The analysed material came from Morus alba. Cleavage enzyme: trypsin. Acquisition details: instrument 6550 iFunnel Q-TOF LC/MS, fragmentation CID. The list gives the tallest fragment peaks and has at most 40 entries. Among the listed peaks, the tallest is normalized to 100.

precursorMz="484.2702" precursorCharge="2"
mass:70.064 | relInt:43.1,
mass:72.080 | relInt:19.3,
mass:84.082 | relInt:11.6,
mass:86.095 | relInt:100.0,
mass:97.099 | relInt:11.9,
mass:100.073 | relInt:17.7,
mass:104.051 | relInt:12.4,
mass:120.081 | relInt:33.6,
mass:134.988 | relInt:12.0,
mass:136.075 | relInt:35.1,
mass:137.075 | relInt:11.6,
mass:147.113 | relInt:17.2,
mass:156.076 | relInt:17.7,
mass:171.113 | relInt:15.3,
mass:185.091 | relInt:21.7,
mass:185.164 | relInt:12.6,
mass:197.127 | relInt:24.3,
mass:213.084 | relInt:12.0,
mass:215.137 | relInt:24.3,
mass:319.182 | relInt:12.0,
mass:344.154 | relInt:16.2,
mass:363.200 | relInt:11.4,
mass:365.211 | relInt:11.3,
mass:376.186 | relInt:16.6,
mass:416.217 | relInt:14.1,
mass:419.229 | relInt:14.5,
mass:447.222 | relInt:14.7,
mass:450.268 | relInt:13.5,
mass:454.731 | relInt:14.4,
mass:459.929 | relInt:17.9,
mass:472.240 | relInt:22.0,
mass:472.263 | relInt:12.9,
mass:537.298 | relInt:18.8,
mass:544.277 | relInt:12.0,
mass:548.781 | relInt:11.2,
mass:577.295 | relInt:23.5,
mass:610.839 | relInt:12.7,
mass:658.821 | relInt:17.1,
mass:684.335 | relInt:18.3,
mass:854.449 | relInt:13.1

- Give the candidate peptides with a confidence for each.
  LGLM[+15.9949]SGFVK (99%)

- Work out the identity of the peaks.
  Imm-L/I at 86.095, Imm-F at 120.081, Imm-V at 72.080, y5+ at 537.298, y6+ at 684.335, y1+ at 147.113, b2+ at 171.113, y4+ at 450.268, y8+ at 854.449, Imm-M at 104.051